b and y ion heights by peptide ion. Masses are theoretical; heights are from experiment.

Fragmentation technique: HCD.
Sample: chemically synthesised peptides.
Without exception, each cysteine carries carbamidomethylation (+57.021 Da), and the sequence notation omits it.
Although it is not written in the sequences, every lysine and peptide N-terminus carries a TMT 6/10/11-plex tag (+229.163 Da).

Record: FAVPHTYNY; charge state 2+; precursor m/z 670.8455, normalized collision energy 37
182.081 / 0.01 (y1+)
296.124 / 0.02 (y2+)
377.239 / 0.15 (b1+)
391.232 / 0.14 (b5++)
441.755 / 0.11 (b6++)
448.276 / 0.34 (b2+)
547.344 / 1.00 (b3+)
580.309 / 0.01 (b8++)
644.397 / 0.06 (b4+)
781.456 / 0.05 (b5+)
794.347 / 0.01 (y6+)

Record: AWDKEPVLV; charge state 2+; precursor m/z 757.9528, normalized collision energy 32
231.170 / 0.05 (y2+)
301.207 / 0.13 (b1+)
427.292 / 0.06 (y4+)
457.300 / 0.06 (y6++)
480.289 / 0.07 (b4++)
487.287 / 0.06 (b2+)
544.811 / 0.49 (b5++)
593.337 / 0.20 (b6++)
602.314 / 0.30 (b3+)
642.871 / 1.00 (b7++)
699.413 / 0.67 (b8++)
913.592 / 0.16 (y6+)
959.571 / 0.02 (b4+)
1028.619 / 0.03 (y7+)
1088.614 / 0.07 (b5+)
1214.698 / 0.05 (y8+)

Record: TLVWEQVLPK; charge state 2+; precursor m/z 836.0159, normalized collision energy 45
331.218 / 0.83 (b1+)
376.276 / 0.32 (y1+)
444.302 / 0.94 (b2+)
473.328 / 1.00 (y2+)
543.370 / 0.73 (b3+)
586.413 / 0.11 (y3+)
685.481 / 0.06 (y4+)
729.450 / 0.23 (b4+)
858.492 / 0.33 (b5+)
986.551 / 0.23 (b6+)
1085.619 / 0.04 (b7+)

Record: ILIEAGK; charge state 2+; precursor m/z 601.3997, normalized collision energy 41
343.254 / 1.00 (b1+)
376.276 / 0.20 (y1+)
433.297 / 0.41 (y2+)
456.338 / 0.92 (b2+)
504.334 / 0.57 (y3+)
569.422 / 0.39 (b3+)
633.377 / 0.56 (y4+)
698.465 / 0.45 (b4+)
746.461 / 0.42 (y5+)
769.502 / 0.15 (b5+)
826.524 / 0.06 (b6+)
859.545 / 0.54 (y6+)

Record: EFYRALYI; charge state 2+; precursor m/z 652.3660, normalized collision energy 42
132.102 / 0.12 (y1+)
295.165 / 0.43 (y2+)
359.213 / 0.61 (b1+)
399.729 / 0.04 (y6++)
413.226 / 0.78 (b4++)
448.745 / 0.17 (b5++)
505.287 / 0.25 (b6++)
506.281 / 1.00 (b2+)
586.819 / 0.05 (b7++)
635.388 / 0.08 (y5+)
669.345 / 0.55 (b3+)
798.451 / 0.06 (y6+)
825.446 / 0.08 (b4+)
896.483 / 0.04 (b5+)
945.519 / 0.31 (y7+)

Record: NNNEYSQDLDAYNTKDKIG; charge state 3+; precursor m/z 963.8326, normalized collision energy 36
344.213 / 0.31 (b1+)
458.256 / 0.21 (b2+)
509.837 / 0.10 (y5++)
546.381 / 1.00 (y3+)
560.361 / 0.15 (y6++)
572.299 / 0.28 (b3+)
617.382 / 0.23 (y7++)
661.408 / 0.25 (y4+)
698.914 / 0.16 (y8++)
701.342 / 0.80 (b4+)
734.432 / 0.95 (y9++)
791.946 / 0.11 (y10++)
848.488 / 0.30 (y11++)
864.405 / 0.48 (b5+)
951.437 / 0.26 (b6+)
1013.547 / 0.11 (y14++)
1018.666 / 0.11 (y5+)
1079.495 / 0.10 (b7+)
1095.078 / 0.05 (y15++)
1119.714 / 0.15 (y6+)
1172.558 / 0.20 (b16++)
1194.522 / 0.44 (b8+)
1233.757 / 0.13 (y7+)
1273.642 / 0.08 (y18++)
1307.607 / 0.10 (b9+)
1396.820 / 0.10 (y8+)
1422.633 / 0.38 (b10+)
1467.857 / 0.05 (y9+)
1493.671 / 0.05 (b11+)

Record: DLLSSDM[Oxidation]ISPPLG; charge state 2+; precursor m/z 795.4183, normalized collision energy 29
286.176 / 0.12 (y3+)
345.197 / 0.03 (b1+)
383.229 / 1.00 (y4+)
458.281 / 0.02 (b2+)
470.261 / 0.06 (y5+)
571.365 / 0.05 (b3+)
658.397 / 0.04 (b4+)
745.429 / 0.02 (b5+)
860.456 / 0.08 (b6+)
1007.492 / 0.10 (b7+)
1120.576 / 0.10 (b8+)
1207.608 / 0.39 (b9+)

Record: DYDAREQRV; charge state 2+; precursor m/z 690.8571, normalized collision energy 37
274.187 / 0.04 (y2+)
345.197 / 0.27 (b1+)
379.717 / 0.36 (y6++)
402.246 / 0.43 (y3+)
508.260 / 0.04 (b2+)
518.762 / 0.57 (y8++)
531.289 / 0.09 (y4+)
554.267 / 0.05 (b7++)
623.287 / 0.88 (b3+)
632.318 / 1.00 (b8++)
694.325 / 0.08 (b4+)
758.427 / 0.33 (y6+)
850.426 / 0.05 (b5+)
979.468 / 0.11 (b6+)
1036.517 / 0.06 (y8+)
1107.527 / 0.06 (b7+)